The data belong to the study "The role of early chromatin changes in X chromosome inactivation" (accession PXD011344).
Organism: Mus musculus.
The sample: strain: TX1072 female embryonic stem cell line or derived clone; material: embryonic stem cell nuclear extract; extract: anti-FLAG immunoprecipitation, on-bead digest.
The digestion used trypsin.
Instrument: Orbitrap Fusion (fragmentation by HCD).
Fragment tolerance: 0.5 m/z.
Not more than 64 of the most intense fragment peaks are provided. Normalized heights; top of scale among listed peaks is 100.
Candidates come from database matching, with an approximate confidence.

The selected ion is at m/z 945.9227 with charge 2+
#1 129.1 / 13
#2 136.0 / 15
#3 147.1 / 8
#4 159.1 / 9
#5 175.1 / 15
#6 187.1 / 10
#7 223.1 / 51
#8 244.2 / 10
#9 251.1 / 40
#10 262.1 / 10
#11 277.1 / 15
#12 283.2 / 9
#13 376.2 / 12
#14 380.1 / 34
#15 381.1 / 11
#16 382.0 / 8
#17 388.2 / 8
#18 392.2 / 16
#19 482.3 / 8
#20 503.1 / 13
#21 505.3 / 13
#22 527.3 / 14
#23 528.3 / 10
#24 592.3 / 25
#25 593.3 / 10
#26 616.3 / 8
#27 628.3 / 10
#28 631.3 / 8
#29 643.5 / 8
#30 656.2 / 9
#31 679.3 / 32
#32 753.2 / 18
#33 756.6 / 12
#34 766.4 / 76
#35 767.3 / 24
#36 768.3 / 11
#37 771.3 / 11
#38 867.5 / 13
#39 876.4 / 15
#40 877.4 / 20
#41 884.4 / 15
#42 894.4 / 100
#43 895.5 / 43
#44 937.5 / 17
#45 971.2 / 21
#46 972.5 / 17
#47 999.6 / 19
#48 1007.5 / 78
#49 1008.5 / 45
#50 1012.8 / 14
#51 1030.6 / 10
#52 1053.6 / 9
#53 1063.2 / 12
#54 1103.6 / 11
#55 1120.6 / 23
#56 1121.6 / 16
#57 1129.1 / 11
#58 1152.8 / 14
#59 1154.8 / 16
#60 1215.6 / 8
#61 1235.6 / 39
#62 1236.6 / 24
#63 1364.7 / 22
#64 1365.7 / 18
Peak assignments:
- 136.0: immonium Y
- 175.1: y1+
- 223.1: a2+
- 244.2: y2-H2O+
- 251.1: b2+
- 262.1: y2+
- 376.2: y3+
- 380.1: b3+
- 381.1: b3+ 13C
- 505.3: y4+
- 527.3: b4+
- 592.3: y5+
- 593.3: y5+ 13C
- 628.3: a5+
- 656.2: b5+
- 679.3: y6+
- 753.2: b6-H2O+
- 756.6: y13++
- 766.4: y7+
- 767.3: y7+ 13C
- 771.3: b6+
- 876.4: y8-H2O+
- 877.4: y8-NH3+
- 884.4: b7+
- 894.4: y8+
- 895.5: y8+ 13C
- 1007.5: y9+
- 1008.5: y9+ 13C
- 1103.6: y10-NH3+
- 1120.6: y10+
- 1121.6: y10+ 13C
- 1235.6: y11+
- 1236.6: y11+ 13C
- 1364.7: y12+
- 1365.7: y12+ 13C
Peptide call: SYEFEDLLQSSSENSR (confidence 0.99)
Calculated mass: 1889.8279 Da | Precursor error: +1.5 ppm | Cleavages seen: 14 of 15 | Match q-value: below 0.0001 | From protein: DENN domain-containing protein 2A (Dennd2a, Q8C4S8) | Precursor neutral mass: 1889.831 Da | Order not shown by the fragments: S1-Y2